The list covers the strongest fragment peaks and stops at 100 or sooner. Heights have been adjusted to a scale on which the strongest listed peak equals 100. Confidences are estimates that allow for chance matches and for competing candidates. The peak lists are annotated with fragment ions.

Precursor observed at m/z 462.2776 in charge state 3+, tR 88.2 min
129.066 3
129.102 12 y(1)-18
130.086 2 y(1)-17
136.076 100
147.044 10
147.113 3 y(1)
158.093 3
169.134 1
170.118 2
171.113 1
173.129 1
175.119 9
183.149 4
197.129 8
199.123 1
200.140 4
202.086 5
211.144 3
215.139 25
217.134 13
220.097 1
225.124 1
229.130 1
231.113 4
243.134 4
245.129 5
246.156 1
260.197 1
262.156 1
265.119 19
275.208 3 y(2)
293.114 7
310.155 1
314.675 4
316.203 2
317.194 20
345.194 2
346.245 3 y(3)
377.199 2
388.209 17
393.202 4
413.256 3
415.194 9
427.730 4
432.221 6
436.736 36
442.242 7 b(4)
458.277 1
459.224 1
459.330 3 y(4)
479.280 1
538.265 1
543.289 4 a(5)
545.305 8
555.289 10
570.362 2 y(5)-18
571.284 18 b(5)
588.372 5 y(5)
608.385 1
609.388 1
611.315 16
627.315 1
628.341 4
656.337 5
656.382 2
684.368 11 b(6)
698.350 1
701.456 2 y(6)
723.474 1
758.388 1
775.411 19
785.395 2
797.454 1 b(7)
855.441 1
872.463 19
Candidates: {"GRLDELIELAKK": "90%"}
Chemical formula: C61H109N17O19; Precursor mass error: +1.7 ppm; Matched intensity: 15%; Bonds covered: 8 of 11; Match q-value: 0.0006; Measured neutral mass: 1383.811 Da

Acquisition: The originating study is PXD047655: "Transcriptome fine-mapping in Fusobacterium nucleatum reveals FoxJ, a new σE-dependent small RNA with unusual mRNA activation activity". Sample source (organism): Fusobacterium nucleatum subsp. nucleatum ATCC 23726. Conditions of this sample: strain: ATCC 23726; material: cells; genome: NZ_CP028109.1. The digest was prepared with trypsin. Tandem mass spectra were obtained on Orbitrap Fusion by means of HCD fragmentation.